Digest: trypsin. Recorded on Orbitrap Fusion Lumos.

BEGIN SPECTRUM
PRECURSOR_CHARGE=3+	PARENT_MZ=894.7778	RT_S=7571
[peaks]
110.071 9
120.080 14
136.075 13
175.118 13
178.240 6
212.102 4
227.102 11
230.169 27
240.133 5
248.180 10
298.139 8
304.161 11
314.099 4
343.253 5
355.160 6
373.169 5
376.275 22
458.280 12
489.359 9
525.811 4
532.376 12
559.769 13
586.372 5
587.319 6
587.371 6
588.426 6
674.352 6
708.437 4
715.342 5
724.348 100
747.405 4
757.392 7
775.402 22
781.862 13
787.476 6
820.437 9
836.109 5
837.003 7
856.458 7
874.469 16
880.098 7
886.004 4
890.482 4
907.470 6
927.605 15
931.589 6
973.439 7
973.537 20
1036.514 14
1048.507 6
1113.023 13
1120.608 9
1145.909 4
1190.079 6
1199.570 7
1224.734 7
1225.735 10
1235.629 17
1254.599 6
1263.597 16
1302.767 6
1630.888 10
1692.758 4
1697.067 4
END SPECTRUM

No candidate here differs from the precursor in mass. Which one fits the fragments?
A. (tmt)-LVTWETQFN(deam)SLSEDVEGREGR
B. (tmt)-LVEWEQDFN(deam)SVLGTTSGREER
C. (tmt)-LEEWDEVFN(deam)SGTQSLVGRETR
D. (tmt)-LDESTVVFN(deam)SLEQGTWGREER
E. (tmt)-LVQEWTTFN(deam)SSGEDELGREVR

D; (tmt)-LDESTVVFN(deam)SLEQGTWGREER. How many b and y ions does each candidate match? 3 for A, 5 for B, 3 for C, 18 for D and 3 for E.

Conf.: 0.99
Explained peaks:
  175.118 y_1
  304.161 y_2
  559.769 y_9++
  724.348 y_12++
  781.862 y_13++
  1048.507 y_18++
  1113.023 y_19++
  343.253 b_1
  458.280 b_2
  587.319 b_3
  674.352 b_4
  775.402 b_5
  874.469 b_6
  973.537 b_7
  1120.608 b_8
  1235.629 b_9
  1190.079 b_19++
  1254.599 b_20++
  973.439 y_8-NH3
  715.342 y_12-H2O++
  1692.758 y_14-NH3
  757.392 b_5-H2O
  856.458 b_6-H2O
  747.405 a_5
  120.080 imm. F
  230.169 whole tag